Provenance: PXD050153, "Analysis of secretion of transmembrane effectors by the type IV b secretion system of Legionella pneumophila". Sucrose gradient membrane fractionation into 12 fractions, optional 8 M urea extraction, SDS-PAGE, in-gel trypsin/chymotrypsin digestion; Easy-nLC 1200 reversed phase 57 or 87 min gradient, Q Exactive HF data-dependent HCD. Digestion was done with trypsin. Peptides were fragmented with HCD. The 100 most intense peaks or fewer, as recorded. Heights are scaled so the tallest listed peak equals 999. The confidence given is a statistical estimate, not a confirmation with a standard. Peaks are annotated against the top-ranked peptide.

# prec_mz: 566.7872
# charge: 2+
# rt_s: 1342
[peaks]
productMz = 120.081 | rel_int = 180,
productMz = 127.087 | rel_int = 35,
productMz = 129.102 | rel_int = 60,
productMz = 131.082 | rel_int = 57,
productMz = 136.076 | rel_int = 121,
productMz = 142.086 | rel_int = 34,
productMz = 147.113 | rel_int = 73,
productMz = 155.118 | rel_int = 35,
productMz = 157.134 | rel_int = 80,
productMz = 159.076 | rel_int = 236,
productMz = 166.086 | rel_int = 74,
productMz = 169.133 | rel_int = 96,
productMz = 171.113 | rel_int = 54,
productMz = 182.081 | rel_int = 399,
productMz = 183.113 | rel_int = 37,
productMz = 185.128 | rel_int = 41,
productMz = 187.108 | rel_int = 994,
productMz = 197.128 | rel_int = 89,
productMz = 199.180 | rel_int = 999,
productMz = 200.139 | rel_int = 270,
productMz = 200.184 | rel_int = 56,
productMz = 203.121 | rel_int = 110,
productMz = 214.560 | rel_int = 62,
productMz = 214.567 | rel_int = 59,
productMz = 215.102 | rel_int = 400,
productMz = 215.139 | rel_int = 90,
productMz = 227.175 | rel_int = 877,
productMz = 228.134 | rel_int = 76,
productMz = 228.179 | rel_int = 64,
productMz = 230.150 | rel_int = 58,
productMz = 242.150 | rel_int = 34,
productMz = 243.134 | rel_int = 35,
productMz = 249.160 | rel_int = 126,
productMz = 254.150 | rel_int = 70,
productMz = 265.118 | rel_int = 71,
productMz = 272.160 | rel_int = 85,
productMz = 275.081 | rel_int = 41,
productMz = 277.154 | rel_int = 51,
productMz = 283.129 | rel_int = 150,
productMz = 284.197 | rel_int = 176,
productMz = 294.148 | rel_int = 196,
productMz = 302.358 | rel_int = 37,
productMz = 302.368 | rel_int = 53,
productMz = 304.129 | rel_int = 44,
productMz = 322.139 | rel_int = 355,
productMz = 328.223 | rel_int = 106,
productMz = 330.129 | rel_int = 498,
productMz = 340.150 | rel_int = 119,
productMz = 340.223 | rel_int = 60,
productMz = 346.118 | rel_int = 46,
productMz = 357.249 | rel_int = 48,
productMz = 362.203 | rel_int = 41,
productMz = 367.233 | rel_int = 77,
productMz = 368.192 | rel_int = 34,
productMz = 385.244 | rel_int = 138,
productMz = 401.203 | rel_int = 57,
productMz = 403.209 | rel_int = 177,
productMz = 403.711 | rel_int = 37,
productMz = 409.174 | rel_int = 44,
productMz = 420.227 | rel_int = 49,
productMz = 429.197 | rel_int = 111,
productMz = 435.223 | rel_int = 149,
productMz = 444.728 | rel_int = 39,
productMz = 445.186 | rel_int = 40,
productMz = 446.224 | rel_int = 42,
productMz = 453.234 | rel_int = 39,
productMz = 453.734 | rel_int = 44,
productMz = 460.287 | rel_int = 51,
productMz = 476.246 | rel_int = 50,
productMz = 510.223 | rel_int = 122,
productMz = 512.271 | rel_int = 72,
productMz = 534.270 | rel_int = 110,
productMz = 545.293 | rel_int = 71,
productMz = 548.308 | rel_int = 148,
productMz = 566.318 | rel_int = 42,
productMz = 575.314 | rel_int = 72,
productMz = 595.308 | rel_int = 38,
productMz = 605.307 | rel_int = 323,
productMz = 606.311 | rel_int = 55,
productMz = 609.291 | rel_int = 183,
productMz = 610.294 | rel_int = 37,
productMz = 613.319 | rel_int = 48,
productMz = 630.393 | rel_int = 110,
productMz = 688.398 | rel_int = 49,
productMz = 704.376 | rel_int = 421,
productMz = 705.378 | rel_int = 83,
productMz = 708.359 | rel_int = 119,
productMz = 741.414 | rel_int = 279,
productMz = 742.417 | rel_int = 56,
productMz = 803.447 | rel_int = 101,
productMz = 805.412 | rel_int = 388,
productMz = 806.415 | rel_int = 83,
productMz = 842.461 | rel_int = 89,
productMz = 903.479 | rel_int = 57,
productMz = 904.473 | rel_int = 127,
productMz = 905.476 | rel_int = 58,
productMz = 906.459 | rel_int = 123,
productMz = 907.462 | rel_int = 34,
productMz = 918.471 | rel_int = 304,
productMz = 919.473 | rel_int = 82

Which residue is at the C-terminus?
Residue: lysine (K).

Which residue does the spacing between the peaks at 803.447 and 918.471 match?
The gap is 115.024, which matches aspartate (D), residue mass 115.027.

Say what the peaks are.
m/z 147.113: y_1 +K
m/z 420.227: y_3 +C(cam)I
m/z 534.270: y_4 +N
m/z 605.307: y_5 +A
m/z 704.376: y_6 +V
m/z 803.447: y_7 +V
m/z 918.471: y_8 +D
m/z 215.102: b_2 +DV
m/z 330.129: b_3 +D
m/z 429.197: b_4 +V
m/z 129.102: y_1-H2O
m/z 187.108: a_2
m/z 401.203: a_4
m/z 346.118: internal ANC(cam)
m/z 445.186: internal VANC(cam)
m/z 606.311: y_5+i
m/z 705.378: y_6+i
m/z 919.473: y_8+i

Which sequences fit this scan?
DVDVVANC(cam)IK [almost certain]